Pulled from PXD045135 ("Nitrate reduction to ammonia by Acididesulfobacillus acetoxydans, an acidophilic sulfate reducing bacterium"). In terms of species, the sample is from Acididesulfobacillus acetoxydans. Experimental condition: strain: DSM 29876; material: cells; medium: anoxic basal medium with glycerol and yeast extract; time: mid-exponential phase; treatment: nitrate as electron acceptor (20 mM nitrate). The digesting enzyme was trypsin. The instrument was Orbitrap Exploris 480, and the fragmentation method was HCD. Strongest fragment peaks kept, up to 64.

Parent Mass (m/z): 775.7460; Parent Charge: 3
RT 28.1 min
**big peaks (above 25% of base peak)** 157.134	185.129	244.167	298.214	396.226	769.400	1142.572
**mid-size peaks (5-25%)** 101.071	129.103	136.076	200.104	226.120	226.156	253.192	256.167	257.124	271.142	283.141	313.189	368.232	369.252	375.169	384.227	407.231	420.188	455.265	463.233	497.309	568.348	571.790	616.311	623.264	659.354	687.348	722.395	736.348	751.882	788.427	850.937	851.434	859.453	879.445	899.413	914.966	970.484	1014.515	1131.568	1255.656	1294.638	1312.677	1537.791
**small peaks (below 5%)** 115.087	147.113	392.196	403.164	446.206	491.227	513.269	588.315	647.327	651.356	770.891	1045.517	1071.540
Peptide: ALLAQAGYPQGLPGEHAMIYPK
Reliability: 0.99
Mods: none
Chemical formula: C107H165N27O29S
Precursor error: +7.5 ppm
Share of listed intensity explained: 82%
Cleavages seen: 17 of 21
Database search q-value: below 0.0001
From protein: Periplasmic dipeptide transport protein (DEACI_3319, A0A8S0X6L4)
Protein positions: 381-402
Residues whose order the peaks leave open: A1-L2, P9-Q10, G14-E15, M18-I19
Assigned peaks: y10 at 1142.572, y14 2+ at 769.400, b2 at 185.129, b3 at 298.214, y2 at 244.167, a2 at 157.134, internal PQGL at 396.226, y14 at 1537.791, y10 2+ at 571.790, internal PQ at 226.120, y12 at 1312.677, internal PQG at 283.141, y3 at 407.231, b4 at 369.252, Y immonium at 136.076, internal AQ at 200.104, internal LAQ at 313.189, y15 2+ isotope at 851.434, y8-H2O at 970.484, y16 2+ at 879.445, y17 2+ at 914.966, y7 at 859.453, Q immonium at 101.071, y1-H2O at 129.103, internal LAQA at 384.227, y19 2+ at 1014.515, internal AQA at 271.142, b5 at 497.309, y2-H2O at 226.156, y15 2+ at 850.937, b6 at 568.348, y11 at 1255.656, y6 at 722.395, b8 at 788.427, internal PGEHAM at 623.264, internal QAGY at 420.188, internal QAG at 257.124, y1 at 147.113, y9 at 1045.517, y5 at 651.356, internal GYPQ at 446.206